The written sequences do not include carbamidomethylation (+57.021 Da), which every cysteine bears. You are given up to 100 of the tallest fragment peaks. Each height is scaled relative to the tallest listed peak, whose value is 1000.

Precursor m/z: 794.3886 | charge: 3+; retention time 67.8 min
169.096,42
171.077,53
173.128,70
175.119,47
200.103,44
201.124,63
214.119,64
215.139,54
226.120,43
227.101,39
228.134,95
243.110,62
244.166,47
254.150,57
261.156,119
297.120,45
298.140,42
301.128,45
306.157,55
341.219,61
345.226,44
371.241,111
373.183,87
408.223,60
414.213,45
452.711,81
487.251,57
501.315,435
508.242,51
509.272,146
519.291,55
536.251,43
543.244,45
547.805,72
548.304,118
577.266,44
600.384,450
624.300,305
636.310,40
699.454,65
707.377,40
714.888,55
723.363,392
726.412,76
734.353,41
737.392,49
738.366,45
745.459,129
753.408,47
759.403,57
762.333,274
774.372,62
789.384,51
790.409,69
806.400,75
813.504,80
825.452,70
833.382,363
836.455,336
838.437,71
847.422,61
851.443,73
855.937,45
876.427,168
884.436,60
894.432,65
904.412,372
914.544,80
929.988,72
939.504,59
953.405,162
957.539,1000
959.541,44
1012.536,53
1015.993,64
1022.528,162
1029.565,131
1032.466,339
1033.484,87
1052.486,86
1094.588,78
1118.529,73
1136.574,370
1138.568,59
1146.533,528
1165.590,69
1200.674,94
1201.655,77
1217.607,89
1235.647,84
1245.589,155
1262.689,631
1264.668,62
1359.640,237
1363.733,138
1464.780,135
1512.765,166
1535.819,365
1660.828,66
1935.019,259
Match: SERYPEAAQNVNWLVDTFNK, probability 0.99
Modified residues: none; Molecular formula: C106H157N29O34; Precursor mass error: -0.3 ppm; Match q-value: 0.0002; From protein: Small ribosomal subunit protein mS35 (CAALFM_C103280WA, Q5AI30); Species: Candida albicans; Stretches of unproven order: S1-R3, P5-E6, N19-K20
Peak assignments: {"y2": 261.156, "internal-PEA": 298.140, "b3": 373.183, "y3": 408.223, "internal-NWL": 414.213, "b8++": 452.711, "y4": 509.272, "b4": 536.251, "y5": 624.300, "y6": 723.363, "b6": 762.333, "b7": 833.382, "y7": 836.455, "a8": 876.427, "b8": 904.412, "y8": 1022.528, "b9": 1032.466, "b18-NH3++": 1052.486, "a10": 1118.529, "y9": 1136.574, "y19-H2O++": 1138.568, "b10": 1146.533, "y10-H2O": 1217.607, "y10": 1235.647, "b11": 1245.589, "b12": 1359.640}

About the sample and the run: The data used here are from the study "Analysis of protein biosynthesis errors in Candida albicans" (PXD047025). Origin (species): Candida albicans. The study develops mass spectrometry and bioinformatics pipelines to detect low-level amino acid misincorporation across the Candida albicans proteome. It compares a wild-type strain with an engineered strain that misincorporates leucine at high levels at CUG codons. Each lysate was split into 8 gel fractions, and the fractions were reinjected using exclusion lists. Sample conditions: strain: T0; genotype: wild type; material: cells; medium: YPD; time: exponential phase (OD 1.0-1.5). Enzymatic digestion was performed using trypsin. The measurements were made on Q Exactive.